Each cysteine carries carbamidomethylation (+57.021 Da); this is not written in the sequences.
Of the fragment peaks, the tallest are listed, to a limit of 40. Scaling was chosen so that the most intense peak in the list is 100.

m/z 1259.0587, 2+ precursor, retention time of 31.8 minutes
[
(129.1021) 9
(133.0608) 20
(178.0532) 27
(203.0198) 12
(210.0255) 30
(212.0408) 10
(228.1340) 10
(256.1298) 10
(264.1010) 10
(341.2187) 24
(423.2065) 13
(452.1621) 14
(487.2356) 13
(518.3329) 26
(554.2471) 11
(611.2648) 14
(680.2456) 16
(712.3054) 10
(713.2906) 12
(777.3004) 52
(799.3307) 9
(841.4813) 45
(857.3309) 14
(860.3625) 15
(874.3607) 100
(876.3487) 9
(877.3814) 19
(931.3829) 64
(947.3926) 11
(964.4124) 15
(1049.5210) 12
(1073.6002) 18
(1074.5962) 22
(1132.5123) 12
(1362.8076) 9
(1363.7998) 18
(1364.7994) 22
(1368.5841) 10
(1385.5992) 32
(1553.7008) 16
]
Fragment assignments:
mz,ion
133.0608,y1 +N
264.1010,y2 +M
452.1621,y4 +MG
680.2456,y6 +PM
777.3004,y7 +P
874.3607,y8 +P
931.3829,y9 +G
1385.5992,y14
1553.7008,y16 +PA
487.2356,b5
877.3814,b9
964.4124,b10 +S
1132.5123,b12 +PA
857.3309,y8-NH3
1368.5841,y14-NH3
712.3054,b8-H2O
713.2906,b8-NH3
860.3625,b9-NH3
947.3926,b10-NH3
228.1340,int(IN)
256.1298,int(SPA)
423.2065,int(PPPM)
554.2471,int(PPPMM)
611.2648,int(PPPMMG)
Leading candidate: GAINMGDAFSPAPAGTQGPPPMMGMN (very likely)
Modifications: none
Formula: C106H165N29O34S4
Theoretical neutral mass: 2516.0957 Da
Backbone bonds with an ion: 11 of 25
Protein match: Paraspeckle component 1 (Pspc1, Q8R326)
Position in protein: 400-425
Protein's organism: Mus musculus
Specificity: one end was not made by the enzyme
Order not shown by the fragments: G1-M5, G6-F9, P11-A12, P13-Q17, P21-M22, M23-G24

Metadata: Derived from Mus musculus. Recorded for this sample: strain: C57BL/6; material: testis lysate; treatment: anti-TSSK2 immunoprecipitation; extract: co-immunoprecipitation on Protein G beads. The proteins underwent trypsin digestion. Instrument: Q Exactive HF, HCD.